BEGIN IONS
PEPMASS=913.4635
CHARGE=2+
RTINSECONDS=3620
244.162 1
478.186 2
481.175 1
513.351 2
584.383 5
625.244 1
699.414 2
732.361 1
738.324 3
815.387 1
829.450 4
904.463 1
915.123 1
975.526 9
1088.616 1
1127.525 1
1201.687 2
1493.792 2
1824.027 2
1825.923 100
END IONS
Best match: GSSTYELIFEDARIPK
How sure: confident
Theoretical neutral mass: 1824.9258 Da; Matched intensity: 93%; Backbone bonds with an ion: 8 of 15; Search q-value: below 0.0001; Observed mass: 1824.912 Da; Order taken from the database: G1-T4, Y5-E6, F9-E10, R13-I14, P15-K16
Labelled peaks: 244.162: y2, 478.186: b5-H2O, 513.351: y4, 584.383: y5, 625.244: b6, 699.414: y6, 738.324: b7, 904.463: parent-H2O 2+, 975.526: y8, 1088.616: y9, 1127.525: b10, 1201.687: y10, 1493.792: y12, 1825.923: parent

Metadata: The protease used was trypsin.